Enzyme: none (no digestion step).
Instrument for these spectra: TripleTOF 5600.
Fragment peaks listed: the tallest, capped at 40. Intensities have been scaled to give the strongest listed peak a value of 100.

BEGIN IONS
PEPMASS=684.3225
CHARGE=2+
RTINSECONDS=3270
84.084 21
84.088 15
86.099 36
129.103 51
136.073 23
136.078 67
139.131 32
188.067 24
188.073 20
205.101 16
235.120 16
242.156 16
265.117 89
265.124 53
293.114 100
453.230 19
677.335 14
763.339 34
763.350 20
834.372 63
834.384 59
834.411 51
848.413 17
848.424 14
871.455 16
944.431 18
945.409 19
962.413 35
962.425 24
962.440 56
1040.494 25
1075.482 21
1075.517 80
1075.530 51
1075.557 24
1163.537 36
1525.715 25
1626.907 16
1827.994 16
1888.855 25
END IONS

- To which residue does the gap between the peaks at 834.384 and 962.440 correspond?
  gap=128.056; residue=glutamine (Q); residue mass=128.059

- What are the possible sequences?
  YELQASRWEW, 99%

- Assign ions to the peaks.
  b2+ 293.114, a2+ 265.117, Y immonium 136.078, y6+ 834.384, y7+ 962.440, y8+ 1075.530, b9+ 1163.537, L/I immonium 86.099, y5+ 763.350, y7-NH3+ 945.409, y7-H2O+ 944.431, y1+ 205.101, b7+ 848.424